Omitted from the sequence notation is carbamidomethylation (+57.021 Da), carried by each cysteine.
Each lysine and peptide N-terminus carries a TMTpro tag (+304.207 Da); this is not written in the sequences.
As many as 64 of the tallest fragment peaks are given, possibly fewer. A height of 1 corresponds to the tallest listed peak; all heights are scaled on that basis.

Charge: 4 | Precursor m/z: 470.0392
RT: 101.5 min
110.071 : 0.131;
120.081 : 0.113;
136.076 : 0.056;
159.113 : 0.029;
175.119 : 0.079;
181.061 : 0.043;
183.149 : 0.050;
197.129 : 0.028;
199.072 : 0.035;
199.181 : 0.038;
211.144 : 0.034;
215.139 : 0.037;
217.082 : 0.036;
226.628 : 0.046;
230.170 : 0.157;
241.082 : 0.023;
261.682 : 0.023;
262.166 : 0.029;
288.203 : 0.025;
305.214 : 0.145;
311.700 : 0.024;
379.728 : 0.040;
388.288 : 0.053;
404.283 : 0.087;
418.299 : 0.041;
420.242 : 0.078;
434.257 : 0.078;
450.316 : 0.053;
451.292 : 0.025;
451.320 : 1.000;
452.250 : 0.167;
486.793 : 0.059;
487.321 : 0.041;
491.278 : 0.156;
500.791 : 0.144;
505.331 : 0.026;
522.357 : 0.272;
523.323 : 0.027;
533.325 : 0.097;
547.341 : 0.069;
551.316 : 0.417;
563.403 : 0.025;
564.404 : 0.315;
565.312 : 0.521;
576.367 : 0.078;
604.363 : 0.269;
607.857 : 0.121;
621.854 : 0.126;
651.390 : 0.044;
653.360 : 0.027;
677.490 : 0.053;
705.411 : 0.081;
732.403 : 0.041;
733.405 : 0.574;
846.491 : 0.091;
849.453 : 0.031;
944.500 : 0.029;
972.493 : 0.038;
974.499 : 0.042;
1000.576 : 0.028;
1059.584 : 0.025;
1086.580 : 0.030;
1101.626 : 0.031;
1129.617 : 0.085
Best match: ARPELEELLAK - 0.99
PTMs: only the fixed ones
Formula: C72[13C]14H147N17[15N]4O24
Theoretical neutral mass: 1876.1279 Da
Explained intensity: 36%
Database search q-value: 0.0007
Order not fixed by the main ion series: A1-E4, L5-E6
Fragment annotation:
451.320  y1
522.357  y2
261.682  y2++
379.728  b4++
1000.576  b6
500.791  b6++
1129.617  b7
565.312  b7++
621.854  b8++
505.331  y2-NH3
1101.626  a7
305.214  cleaved tag

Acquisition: Derived from Homo sapiens. Protease used: trypsin. The instrument was Orbitrap Exploris 480, and the fragmentation method was HCD.